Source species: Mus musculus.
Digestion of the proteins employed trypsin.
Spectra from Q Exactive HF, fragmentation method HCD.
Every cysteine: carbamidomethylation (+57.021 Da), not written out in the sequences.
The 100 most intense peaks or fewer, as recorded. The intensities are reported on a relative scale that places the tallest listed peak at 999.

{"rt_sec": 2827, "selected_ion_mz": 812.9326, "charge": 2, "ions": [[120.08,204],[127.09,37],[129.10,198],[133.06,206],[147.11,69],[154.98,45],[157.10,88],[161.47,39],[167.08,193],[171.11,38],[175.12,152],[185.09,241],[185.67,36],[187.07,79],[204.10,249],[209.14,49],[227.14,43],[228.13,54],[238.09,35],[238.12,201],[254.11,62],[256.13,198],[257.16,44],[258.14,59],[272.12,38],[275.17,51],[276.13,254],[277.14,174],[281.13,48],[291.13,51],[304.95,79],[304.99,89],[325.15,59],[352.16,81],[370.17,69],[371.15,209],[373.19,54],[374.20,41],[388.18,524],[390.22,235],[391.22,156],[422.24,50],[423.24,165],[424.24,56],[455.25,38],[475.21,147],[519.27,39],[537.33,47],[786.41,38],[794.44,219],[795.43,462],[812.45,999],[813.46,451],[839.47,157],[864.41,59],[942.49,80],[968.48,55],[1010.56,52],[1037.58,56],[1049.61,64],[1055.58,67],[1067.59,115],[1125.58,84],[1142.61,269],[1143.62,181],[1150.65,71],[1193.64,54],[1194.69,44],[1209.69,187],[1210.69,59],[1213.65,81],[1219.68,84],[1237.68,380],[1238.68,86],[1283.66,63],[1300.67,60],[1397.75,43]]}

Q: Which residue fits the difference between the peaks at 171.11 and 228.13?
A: Gap of 57.02 observed, consistent with residue mass 57.02 for glycine (G).

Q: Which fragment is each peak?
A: 133.06 = y1, 157.10 = int. PS-CO, 167.08 = int. PS-H2O, 171.11 = b2, 185.09 = int. PS, 187.07 = y2-NH3, 204.10 = y2, 228.13 = b3, 238.12 = int. PSA-H2O, 254.11 = int. SPS-H2O, 256.13 = int. PSA, 272.12 = int. SPS, 291.13 = y3, 370.17 = y4-H2O, 371.15 = y4-NH3, 388.18 = y4, 475.21 = y5, 786.41 = y8, 839.47 = b9, 942.49 = y9, 1037.58 = y10-H2O, 1049.61 = b11, 1055.58 = y10, 1125.58 = y11-NH3, 1142.61 = y11, 1143.62 = y11 isotope, 1150.65 = b12, 1209.69 = a13, 1210.69 = a13 isotope, 1213.65 = y12, 1219.68 = b13-H2O, 1237.68 = b13, 1238.68 = b13 isotope, 1283.66 = y13-NH3, 1300.67 = y13, 1397.75 = y14

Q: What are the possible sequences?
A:
- LGGPSASLRPLTSPSAN [99%]

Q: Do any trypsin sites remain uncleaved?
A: None present.

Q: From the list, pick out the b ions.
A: b2, b3, b9, b11, b12 and b13.

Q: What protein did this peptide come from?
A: Tether containing UBX domain for GLUT4 (Aspscr1, Q8VBT9), residues 267 to 283.

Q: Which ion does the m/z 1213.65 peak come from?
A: m/z 1213.65 = y12; the last 12 residues (ASLRPLTSPSAN), charge 1+.